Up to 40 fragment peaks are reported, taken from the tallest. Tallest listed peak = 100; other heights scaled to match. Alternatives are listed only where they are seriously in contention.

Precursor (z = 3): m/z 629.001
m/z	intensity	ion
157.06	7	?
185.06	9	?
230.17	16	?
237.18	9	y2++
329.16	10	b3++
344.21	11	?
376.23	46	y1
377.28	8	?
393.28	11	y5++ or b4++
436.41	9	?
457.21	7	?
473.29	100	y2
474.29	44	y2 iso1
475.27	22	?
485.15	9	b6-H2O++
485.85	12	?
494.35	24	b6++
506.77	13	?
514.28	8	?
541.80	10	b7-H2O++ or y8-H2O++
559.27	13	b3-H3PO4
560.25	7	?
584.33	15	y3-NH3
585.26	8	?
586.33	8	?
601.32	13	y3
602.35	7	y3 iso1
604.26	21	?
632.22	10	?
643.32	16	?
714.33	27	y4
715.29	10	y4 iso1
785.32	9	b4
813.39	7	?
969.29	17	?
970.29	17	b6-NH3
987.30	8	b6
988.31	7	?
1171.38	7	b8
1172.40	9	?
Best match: [+229.1629]-M[+15.9949]S[+79.9663]IQDSLALQPK[+229.1629]
Estimated confidence: 98%
Modifications: a TMT 6/10/11-plex tag on the N-terminus, oxidation on M1, phosphorylation on S2 and a TMT 6/10/11-plex tag on K12; Chemical formula: C73[13C]8H140N17[15N]2O27PS; Calculated monoisotopic mass: 1883.9833 Da; Explained intensity: 63%; Bond coverage: 7 of 11; Protein match: Pleckstrin homology-like domain family B member 2 (PHLDB2, Q86SQ0); Taxon: Homo sapiens; Neutral mass: 1883.981 Da

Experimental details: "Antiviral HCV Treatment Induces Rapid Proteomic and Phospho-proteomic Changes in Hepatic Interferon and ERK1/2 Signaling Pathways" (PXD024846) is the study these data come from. The biological source of the sample is Homo sapiens. Sample details: material: liver biopsy; clinical group: chronic hepatitis C virus infection; treatment: before and after direct-acting antiviral therapy mixed in TMT plex. Measurements were performed with Orbitrap Fusion as the instrument. Fragment m/z values are accurate only to about 0.5.